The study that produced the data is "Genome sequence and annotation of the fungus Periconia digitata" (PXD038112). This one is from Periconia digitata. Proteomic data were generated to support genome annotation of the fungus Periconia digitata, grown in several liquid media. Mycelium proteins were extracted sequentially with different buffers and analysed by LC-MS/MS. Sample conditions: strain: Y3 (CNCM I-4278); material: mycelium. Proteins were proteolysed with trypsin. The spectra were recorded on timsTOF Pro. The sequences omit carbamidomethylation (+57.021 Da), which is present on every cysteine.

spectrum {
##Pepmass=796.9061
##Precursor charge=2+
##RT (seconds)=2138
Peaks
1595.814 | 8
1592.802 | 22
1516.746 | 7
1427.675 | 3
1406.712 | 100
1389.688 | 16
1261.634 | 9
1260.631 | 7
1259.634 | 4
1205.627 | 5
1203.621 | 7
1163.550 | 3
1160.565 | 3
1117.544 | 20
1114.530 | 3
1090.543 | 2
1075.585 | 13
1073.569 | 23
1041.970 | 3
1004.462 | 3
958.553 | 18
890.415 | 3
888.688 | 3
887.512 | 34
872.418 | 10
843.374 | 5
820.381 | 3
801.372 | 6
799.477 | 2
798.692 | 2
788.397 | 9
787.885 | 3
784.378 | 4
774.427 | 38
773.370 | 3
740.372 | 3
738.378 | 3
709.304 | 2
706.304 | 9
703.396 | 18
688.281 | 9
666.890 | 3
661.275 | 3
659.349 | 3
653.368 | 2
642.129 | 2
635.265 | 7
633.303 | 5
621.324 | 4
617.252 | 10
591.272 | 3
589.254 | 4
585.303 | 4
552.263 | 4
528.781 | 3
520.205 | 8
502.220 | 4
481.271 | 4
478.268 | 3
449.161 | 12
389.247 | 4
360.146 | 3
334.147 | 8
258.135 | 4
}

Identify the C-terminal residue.
K = lysine.

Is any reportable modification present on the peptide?
No.

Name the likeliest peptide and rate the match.
SVFGEDALANLSIEK
Assignment confidence: confident, 99%

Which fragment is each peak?
449.161 (int. FGED), 502.220 (b5-H2O), 528.781 (y10-NH3(2+)), 617.252 (b6-H2O), 621.324 (y12-H2O(2+)), 635.265 (b6), 688.281 (b7-H2O), 703.396 (y6), 706.304 (b7), 774.427 (y7), 788.397 (p-NH3(2+)), 801.372 (b8-H2O), 872.418 (b9-H2O), 887.512 (y8), 890.415 (b9), 958.553 (y9), 1004.462 (b10), 1073.569 (y10), 1117.544 (b11), 1259.634 (y12), 1389.688 (y13-NH3), 1406.712 (y13), 1592.802 (p)

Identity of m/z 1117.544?
m/z 1117.544 is due to b11, that is, the first 11 residues (SVFGEDALANL), charge 1+.

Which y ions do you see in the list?
y6, y7, y8, y9, y10, y12 and y13.